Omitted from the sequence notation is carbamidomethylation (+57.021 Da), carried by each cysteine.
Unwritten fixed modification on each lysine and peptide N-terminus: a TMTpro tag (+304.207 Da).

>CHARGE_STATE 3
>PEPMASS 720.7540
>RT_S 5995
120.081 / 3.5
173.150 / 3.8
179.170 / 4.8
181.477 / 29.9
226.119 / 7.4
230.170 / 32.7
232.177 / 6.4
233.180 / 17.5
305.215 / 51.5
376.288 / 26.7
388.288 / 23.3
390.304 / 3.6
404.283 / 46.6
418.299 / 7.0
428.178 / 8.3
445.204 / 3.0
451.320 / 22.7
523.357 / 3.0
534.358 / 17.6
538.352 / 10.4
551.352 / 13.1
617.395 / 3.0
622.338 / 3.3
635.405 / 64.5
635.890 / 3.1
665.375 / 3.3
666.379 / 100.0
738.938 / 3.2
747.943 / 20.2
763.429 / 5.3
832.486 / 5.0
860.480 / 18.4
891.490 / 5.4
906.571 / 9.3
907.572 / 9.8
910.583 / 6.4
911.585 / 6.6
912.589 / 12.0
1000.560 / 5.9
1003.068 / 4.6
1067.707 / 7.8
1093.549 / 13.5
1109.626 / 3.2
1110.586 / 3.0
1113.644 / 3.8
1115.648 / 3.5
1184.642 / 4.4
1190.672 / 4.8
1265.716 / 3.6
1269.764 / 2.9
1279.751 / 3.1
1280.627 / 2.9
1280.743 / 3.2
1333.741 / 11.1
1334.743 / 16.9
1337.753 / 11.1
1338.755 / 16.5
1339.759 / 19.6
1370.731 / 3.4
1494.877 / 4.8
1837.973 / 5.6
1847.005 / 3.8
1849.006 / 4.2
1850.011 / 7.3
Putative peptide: VFDPQSDKPSK (prob. 99%)
Modifications: only the fixed ones | Molecular formula: C79[13C]21H161N17[15N]6O28 | Calculated monoisotopic mass: 2159.2408 Da | Bond coverage: 9 of 10 | Protein match: Actin-related protein 2/3 complex subunit 3 (Arpc3, Q9JM76) | Measured neutral mass: 2159.240 Da | Stretches of unproven order: S6-D7
Explained peaks:
666.38 → b3
635.41 → y3
305.22 → intact tag
404.28 → b1
376.29 → a1
451.32 → y1
747.94 → y8²⁺
860.48 → internal PQSDK
534.36 → y4²⁺
1093.55 → b7
551.35 → b2
538.35 → y2
428.18 → internal DPQS
1067.71 → y4
226.12 → internal PQ
891.49 → b5
763.43 → b4
1494.88 → y8
120.08 → imm F
738.94 → y8-H2O²⁺
523.36 → a2
617.40 → y3-H2O
1269.76 → y6

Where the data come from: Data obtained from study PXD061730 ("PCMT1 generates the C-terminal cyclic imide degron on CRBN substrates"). The study's record names Homo sapiens and Mus musculus. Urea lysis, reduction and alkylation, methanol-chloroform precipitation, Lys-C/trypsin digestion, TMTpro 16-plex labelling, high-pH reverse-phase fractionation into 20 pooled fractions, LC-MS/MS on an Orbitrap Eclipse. Protein digestion was performed with trypsin. Instrument: Orbitrap Eclipse (fragmentation by HCD).